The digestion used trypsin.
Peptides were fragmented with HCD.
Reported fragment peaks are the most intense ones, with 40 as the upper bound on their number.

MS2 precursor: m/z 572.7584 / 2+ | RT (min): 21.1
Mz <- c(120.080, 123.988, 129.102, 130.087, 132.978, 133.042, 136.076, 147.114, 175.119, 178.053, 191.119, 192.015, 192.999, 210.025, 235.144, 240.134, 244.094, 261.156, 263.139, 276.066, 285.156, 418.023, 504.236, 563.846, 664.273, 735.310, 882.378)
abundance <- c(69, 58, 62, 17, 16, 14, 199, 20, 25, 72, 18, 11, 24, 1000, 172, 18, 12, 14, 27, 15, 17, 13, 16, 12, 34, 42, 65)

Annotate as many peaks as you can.
120.080 [Imm-F]; 129.102 [y1-H2O+]; 130.087 [y1-NH3+]; 133.042 [Imm-C(cam)]; 136.076 [Imm-Y]; 147.114 [y1+]; 235.144 [a2+]; 261.156 [y2+]; 263.139 [b2+]; 664.273 [y5+]; 735.310 [y6+]; 882.378 [y7+]

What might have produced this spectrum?
YVFAC(+57.02)DQNK [0.99]

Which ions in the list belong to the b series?
b2.

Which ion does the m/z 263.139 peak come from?
Identity of m/z 263.139: b2+ - the first 2 residues (YV), charge 1+.